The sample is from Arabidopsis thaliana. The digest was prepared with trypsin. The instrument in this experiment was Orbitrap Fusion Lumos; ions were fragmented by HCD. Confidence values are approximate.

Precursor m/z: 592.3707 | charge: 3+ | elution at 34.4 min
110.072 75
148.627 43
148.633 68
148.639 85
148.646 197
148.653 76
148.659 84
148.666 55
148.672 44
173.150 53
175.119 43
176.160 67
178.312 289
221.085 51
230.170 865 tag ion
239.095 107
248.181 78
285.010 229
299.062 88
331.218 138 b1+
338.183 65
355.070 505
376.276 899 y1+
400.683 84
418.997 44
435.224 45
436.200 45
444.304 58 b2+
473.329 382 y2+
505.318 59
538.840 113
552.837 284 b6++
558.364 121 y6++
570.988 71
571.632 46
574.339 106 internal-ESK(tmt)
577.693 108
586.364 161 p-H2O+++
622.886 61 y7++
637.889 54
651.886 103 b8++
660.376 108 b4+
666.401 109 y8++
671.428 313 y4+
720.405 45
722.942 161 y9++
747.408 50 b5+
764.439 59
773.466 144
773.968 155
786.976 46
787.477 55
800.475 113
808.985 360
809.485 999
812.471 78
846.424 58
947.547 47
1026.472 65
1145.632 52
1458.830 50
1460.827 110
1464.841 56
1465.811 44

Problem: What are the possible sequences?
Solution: (tmt)-TLSESK(tmt)PTPK(tmt), probability 0.99